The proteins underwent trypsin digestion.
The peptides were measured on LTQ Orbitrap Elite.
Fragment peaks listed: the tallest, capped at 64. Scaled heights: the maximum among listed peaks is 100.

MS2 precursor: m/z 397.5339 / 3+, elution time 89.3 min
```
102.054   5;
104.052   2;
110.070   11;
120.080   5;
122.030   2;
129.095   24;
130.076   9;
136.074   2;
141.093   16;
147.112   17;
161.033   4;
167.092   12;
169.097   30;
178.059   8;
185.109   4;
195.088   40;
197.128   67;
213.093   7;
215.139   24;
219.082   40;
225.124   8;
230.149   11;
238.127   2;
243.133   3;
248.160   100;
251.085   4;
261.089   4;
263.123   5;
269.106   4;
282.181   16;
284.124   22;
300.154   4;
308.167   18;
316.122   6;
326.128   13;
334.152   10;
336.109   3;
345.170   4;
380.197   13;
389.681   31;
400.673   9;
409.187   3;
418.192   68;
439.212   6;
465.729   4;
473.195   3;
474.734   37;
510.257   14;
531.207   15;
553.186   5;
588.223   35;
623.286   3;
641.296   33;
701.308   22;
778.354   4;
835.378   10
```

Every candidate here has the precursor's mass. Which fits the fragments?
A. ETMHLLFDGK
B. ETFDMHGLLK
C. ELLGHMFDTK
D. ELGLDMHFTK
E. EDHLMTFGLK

C, ELLGHMFDTK.

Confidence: 99%
Fragment matches:
147.11,y_1
248.16,y_2
510.26,y_4
641.30,y_5
778.35,y_6
389.68,y_6^2+
835.38,y_7
418.19,y_7^2+
474.73,y_8^2+
243.13,b_2
230.15,y_2-H2O
623.29,y_5-H2O
409.19,y_7-H2O^2+
465.73,y_8-H2O^2+
225.12,b_2-H2O
102.05,a_1
215.14,a_2
167.09,int. GH-CO
195.09,int. GH
269.11,int. HM
326.13,int. GHM
439.21,int. LGHM
473.20,int. GHMF
104.05,imm M
110.07,imm H
120.08,imm F